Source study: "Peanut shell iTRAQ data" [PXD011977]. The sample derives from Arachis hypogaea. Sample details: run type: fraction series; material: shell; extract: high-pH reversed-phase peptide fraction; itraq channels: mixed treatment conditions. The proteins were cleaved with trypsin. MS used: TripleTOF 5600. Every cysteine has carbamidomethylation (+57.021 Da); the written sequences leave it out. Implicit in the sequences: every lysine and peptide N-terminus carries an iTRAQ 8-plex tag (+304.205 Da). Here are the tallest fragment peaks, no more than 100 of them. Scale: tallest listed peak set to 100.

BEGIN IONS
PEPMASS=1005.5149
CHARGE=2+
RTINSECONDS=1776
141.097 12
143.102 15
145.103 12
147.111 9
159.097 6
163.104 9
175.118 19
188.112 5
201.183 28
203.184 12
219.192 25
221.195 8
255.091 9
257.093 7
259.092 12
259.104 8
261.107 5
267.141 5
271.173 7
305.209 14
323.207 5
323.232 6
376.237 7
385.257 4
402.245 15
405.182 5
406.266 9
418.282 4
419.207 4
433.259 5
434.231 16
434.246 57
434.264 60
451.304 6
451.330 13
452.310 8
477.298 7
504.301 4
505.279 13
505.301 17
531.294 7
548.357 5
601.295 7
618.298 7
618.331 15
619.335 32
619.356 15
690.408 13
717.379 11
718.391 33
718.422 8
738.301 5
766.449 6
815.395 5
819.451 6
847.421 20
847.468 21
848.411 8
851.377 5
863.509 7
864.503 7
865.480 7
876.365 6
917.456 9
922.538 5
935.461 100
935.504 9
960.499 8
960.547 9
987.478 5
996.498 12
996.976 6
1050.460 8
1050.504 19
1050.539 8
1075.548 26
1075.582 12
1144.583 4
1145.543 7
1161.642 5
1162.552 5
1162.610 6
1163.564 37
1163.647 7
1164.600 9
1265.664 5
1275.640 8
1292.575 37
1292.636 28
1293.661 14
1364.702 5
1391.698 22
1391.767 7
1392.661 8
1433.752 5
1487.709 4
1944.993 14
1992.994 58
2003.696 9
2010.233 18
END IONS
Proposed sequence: EANVELDSMVSENLR
Assignment confidence: 99%
Competing matches: none
Chemical formula: C76[13C]7H140N23[15N]O31S
Matched intensity: 45%
Bonds covered: 13 of 14
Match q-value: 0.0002
Measured neutral mass: 2009.015 Da
Order taken from the database: N13-L14
Explained peaks: 175.118: y1 | 271.173: y2-NH3 | 402.245: y3 | 405.182: int SMVS | 406.266: a1 | 434.264: b1 | 477.298: a2 | 505.301: b2 | 531.294: y4 | 601.295: y5-NH3 | 618.331: y5 | 619.335: b3 | 690.408: a4 | 717.379: y6 | 718.391: b4 | 819.451: a5 | 847.468: b5 | 917.456: y8-H2O | 935.461: y8 | 960.547: b6 | 996.498: precursor-H2O++ | 1050.504: y9 | 1075.548: b7 | 1144.583: b8-H2O | 1145.543: b8-NH3 | 1162.610: b8 | 1163.564: y10 | 1275.640: b9-H2O | 1292.636: y11 | 1293.661: b9 | 1391.698: y12 | 1487.709: y13-H2O